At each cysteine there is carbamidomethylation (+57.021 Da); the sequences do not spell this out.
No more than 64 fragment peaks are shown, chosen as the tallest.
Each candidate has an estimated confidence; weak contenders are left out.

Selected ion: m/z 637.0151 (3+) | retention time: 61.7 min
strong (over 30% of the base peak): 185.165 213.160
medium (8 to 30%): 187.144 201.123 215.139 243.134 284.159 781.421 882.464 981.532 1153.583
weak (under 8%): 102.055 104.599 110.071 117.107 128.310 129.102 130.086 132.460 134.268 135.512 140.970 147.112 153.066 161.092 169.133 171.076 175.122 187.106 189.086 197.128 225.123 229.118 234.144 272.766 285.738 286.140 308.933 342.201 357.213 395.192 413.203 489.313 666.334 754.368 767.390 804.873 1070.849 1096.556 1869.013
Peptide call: LVEISTIGDVTYERVSK, very high, 99%
Mods: none
Molecular formula: C84H141N21O29
Calculated monoisotopic mass: 1908.0204 Da
Error: +1.6 ppm
Explained intensity: 77%
Bond coverage: 10 of 16
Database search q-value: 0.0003
Organism: Mus musculus
Neutral mass: 1908.023 Da
What each peak is: y1 147.112; y2 234.144; y4 489.313; y6 781.421; y7 882.464; y8 981.532; y9 1096.556; y10 1153.583; b2 213.160; b3 342.201; y1-H2O 129.102; y1-NH3 130.086; a2 185.165; internal-ST-CO 161.092; internal-ST-H2O 171.076; internal-VS 187.106; internal-TI-CO 187.144; internal-ST 189.086; internal-TI-H2O 197.128; internal-IS 201.123; internal-TI 215.139; internal-EI-H2O 225.123; internal-VE 229.118; internal-EI 243.134; internal-IGD 286.140; imm. E 102.055

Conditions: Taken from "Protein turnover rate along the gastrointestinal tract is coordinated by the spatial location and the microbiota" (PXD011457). This one is from Mus musculus. Recorded for this sample: fraction: SAX fraction pH 3. Protease for the digest: trypsin. How were the ions fragmented? By HCD.